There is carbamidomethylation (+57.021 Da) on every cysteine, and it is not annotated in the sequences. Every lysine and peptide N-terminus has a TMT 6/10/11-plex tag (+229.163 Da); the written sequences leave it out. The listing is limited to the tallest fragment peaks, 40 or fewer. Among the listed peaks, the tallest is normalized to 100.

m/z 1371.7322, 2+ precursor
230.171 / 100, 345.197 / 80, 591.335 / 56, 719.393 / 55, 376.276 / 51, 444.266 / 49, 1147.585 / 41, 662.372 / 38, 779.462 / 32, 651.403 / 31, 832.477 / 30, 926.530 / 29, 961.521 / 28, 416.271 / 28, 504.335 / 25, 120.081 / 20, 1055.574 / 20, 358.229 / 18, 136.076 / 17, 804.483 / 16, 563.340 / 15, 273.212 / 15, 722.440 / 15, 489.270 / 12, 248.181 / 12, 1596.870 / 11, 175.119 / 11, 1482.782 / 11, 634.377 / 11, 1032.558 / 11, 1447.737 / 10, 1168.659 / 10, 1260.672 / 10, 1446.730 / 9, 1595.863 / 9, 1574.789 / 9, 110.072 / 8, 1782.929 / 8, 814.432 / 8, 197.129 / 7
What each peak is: imm(F) (120.081) | cleaved tag (230.171) | b1 (345.197) | y1 (376.276) | a2 (416.271) | b2 (444.266) | y2 (504.335) | a3 (563.340) | b3 (591.335) | y3-NH3 (634.377) | y3 (651.403) | b4 (662.372) | b5 (719.393) | y4 (722.440) | y5 (779.462) | a6 (804.483) | b6 (832.477) | y6 (926.530) | b7 (961.521) | b8 (1032.558) | y7 (1055.574) | b9 (1147.585) | y8 (1168.659) | b10 (1260.672) | b12 (1446.730) | b12 M+1 (1447.737) | y11 (1482.782) | b13 (1574.789) | y12 (1595.863) | y12 M+1 (1596.870)
Plausible peptides:
#1 DVFAGIEADLGEQIEFGAFQK (99%)
Formula: C120[13C]8H194N26[15N]2O38 | Monoisotopic mass: 2741.4318 Da | Mass error: +6.6 ppm | Matched intensity: 88% | Bonds covered: 19 of 20 | Protein's organism: Synechococcus elongatus | Order not shown by the fragments: G11-E12

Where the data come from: Derived from Synechococcus elongatus PCC 7942 = FACHB-805. Acetone precipitation, TFE-assisted reduction/alkylation, trypsin/LysC digestion, C18 StageTip cleanup, TMT labelling and pooling; nanoLC C18 125-min gradient on Q Exactive HF-X, top-15 HCD DDA. Experimental condition: strain: PCC 7942; method: TMT labelling, nanoLC-MS/MS Q Exactive HF-X, HCD DDA; mixed conditions: uninduced, 2 h induced, 4 h induced degron system (3 replicates each). The digest was prepared with trypsin.